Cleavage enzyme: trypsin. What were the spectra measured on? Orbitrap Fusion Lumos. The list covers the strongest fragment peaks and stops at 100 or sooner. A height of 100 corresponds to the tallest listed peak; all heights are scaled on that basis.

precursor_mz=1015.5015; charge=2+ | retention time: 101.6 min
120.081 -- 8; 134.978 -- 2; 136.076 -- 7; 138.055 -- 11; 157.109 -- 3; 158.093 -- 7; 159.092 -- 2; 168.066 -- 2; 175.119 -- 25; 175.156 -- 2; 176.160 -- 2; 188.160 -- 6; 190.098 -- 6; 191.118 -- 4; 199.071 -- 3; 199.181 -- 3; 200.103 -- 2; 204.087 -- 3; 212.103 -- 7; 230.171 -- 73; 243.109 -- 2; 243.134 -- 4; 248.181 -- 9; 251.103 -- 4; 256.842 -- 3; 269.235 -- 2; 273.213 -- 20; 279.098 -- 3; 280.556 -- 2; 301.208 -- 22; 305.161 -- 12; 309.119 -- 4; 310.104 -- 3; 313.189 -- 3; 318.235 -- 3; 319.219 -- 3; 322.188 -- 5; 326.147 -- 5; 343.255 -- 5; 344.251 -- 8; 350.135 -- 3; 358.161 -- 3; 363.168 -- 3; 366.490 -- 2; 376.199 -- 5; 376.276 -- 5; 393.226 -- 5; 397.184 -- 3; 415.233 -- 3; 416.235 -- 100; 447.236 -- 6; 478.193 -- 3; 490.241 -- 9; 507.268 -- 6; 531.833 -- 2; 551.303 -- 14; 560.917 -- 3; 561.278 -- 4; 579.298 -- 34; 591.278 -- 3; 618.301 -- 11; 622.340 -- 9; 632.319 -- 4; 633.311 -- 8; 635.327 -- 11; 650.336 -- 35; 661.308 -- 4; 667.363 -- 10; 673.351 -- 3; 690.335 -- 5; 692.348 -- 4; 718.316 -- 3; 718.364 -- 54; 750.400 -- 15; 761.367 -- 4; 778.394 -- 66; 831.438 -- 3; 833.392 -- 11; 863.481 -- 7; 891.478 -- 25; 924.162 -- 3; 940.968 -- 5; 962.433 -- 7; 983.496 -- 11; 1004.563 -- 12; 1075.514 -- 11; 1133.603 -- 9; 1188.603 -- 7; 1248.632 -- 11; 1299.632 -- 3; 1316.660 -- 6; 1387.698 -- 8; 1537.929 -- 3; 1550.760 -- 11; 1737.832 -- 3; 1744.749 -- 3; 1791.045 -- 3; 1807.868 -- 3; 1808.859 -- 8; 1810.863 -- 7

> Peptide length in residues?
Length: 15 residues.

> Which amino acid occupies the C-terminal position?
That is arginine (R).

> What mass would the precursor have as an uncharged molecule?
Taking the proton mass 1.00728 off the m/z and then multiplying by 2 gives 2028.988 Da.

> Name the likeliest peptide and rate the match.
1. [+229.1629]-ADYAQLLEDM[+15.9949]QNAFR [99%]

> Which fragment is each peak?
120.081 imm F | 136.076 imm Y | 157.109 y1-H2O | 158.093 y1-NH3 | 175.119 y1 | 200.103 int. AQ | 230.171 intact tag | 243.109 int. QN | 243.134 int. LE | 251.103 int. DY-CO | 273.213 a1 | 279.098 int. DY | 301.208 b1 | 305.161 y2-NH3 | 313.189 int. AQL | 322.188 y2 | 350.135 int. DYA | 358.161 int. LED | 363.168 int. YAQ | 376.199 y3-NH3 | 393.226 y3 | 416.235 b2 | 478.193 int. DYAQ | 490.241 y4-NH3 | 507.268 y4 | 551.303 a3 | 579.298 b3 | 618.301 y5-NH3 | 622.340 a4 | 632.319 b4-H2O | 635.327 y5 | 650.336 b4 | 718.364 y6-CH4SO | 750.400 a5 | 761.367 b5-NH3 | 778.394 b5 | 833.392 y7-CH4SO | 863.481 a6 | 891.478 b6 | 962.433 y8-CH4SO | 983.496 parent-CH4SO^2 | 1004.563 b7 | 1075.514 y9-CH4SO | 1133.603 b8 | 1188.603 y10-CH4SO | 1248.632 b9 | 1316.660 y11-CH4SO | 1387.698 y12-CH4SO | 1550.760 y13-CH4SO

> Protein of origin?
V-type proton ATPase catalytic subunit A (Atp6v1a, P50516), residues 599 to 613.

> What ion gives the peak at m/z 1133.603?
mz=1133.603; ion=b8; description=the first 8 residues (ADYAQLLE), charge 1+